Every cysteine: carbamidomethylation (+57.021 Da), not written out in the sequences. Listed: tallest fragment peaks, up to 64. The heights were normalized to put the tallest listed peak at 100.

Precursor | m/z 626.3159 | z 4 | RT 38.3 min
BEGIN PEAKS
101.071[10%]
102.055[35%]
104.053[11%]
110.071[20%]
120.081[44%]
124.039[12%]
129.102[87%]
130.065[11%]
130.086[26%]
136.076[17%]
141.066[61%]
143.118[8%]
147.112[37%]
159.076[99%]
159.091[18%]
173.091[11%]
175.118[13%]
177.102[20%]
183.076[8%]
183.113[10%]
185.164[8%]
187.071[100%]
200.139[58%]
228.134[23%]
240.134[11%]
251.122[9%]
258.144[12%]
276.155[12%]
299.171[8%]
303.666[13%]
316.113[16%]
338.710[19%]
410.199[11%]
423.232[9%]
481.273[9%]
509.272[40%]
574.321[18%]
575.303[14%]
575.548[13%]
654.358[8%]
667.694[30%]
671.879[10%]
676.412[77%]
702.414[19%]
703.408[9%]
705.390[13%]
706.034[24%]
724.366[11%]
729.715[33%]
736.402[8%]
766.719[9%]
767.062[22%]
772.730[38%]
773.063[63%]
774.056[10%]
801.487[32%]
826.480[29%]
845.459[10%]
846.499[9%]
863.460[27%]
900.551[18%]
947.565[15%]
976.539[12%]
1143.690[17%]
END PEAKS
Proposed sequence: GEEADGGREKMGWAQVVKNLAEK (high, 99%)
Formula: C106H172N32O36S; Calculated mass: 2501.2333 Da; Explained intensity: 50%; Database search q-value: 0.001; Protein: Zinc finger CCHC domain-containing protein 3 (ZCCHC3, Q9NUD5); Location: 28-50; Taxon: Homo sapiens; Precursor neutral mass: 2501.234 Da; Order not fixed by the main ion series: G1-E2, G6-M11, G12-Q15, N19-A21
Assigned peaks:
b2 187.071
a2 159.076
y1-H2O 129.102
y21^3 M+1 773.063
y21^3 772.730
y1 147.112
immonium E 102.055
y20^3 729.715
y7 801.487
y18^3 667.694
y1-NH3 130.086
y19^3 706.034
y6 702.414
y5 574.321
immonium W 159.091
y8 900.551
b3 316.113
y2-H2O 258.144
y2 276.155
immonium M 104.053
immonium Q 101.071
y12^2 671.879
AQV internal 299.171

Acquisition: The biological source of the sample is Homo sapiens. The sample was digested using trypsin. The mass spectrometer used was Orbitrap Exploris 240, with HCD as the fragmentation method.